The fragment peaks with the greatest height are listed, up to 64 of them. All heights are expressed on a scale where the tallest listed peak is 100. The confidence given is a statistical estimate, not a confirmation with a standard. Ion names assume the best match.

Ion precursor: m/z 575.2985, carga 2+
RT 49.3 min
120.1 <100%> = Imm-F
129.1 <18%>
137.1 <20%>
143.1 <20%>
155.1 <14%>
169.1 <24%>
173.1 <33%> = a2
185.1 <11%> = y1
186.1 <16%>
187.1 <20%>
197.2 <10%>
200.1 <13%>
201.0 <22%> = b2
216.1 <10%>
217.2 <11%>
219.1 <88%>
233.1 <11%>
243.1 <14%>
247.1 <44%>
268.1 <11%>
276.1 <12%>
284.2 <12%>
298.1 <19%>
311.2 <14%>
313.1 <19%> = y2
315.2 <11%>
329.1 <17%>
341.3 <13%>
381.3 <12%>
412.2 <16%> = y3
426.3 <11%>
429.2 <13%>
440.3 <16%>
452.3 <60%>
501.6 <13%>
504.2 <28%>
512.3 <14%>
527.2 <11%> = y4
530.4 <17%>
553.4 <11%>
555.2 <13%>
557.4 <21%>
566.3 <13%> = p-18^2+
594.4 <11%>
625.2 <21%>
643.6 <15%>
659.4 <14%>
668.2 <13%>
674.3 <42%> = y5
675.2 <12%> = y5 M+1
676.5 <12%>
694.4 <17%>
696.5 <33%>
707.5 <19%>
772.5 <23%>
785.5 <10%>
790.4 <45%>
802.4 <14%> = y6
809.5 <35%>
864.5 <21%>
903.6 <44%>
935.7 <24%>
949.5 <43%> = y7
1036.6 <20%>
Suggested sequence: TVFQFDVQR[+10.0083]
Confidence in the match: 0.99
Mods: a heavy SILAC label on R9
Formula: C46[13C]6H78N10[15N]4O15
Share of listed intensity explained: 24%
Cleavages seen: 7 of 8
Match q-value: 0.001
From protein: Nardilysin (NRDC, O43847)
Protein positions: 272-280
Taxon: Homo sapiens

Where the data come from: Source organism: Homo sapiens. The sample was digested using trypsin. Instrument = Orbitrap Ascend; fragmentation = HCD. Fragment tolerance: 0.5 m/z.